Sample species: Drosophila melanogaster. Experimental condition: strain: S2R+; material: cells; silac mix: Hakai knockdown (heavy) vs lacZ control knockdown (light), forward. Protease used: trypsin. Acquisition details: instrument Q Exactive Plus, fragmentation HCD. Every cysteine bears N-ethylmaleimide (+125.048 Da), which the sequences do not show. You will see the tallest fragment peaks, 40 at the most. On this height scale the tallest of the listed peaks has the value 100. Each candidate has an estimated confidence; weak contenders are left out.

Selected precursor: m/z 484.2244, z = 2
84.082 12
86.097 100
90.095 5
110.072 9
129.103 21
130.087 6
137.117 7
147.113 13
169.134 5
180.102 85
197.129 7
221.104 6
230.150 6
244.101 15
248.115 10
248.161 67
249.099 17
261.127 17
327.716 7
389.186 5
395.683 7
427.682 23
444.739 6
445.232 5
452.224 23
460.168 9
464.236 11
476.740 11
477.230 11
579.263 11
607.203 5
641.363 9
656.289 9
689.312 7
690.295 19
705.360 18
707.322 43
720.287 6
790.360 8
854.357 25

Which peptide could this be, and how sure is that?
1) IM(ox)QDTDTK	firm, 99%

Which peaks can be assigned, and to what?
147.113 is y1, 248.161 is y2, 464.236 is y4, 579.263 is y5, 707.322 is y6, 854.357 is y7, 427.682 is y7^2, 261.127 is b2, 389.186 is b3, 720.287 is b6, 129.103 is y1-H2O, 130.087 is y1-NH3, 230.150 is y2-H2O, 689.312 is y6-H2O, 690.295 is y6-NH3, 790.360 is y7-CH4SO, 395.683 is y7-CH4SO^2, 197.129 is b2-CH4SO, 656.289 is b6-CH4SO, 452.224 is precursor-CH4SO^2, 460.168 is int. QDTD, 84.082 is imm. K-NH3, 86.097 is imm. L/I

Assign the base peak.
You are looking at imm. L/I at m/z 86.097, which corresponds to the immonium ion of leucine or isoleucine.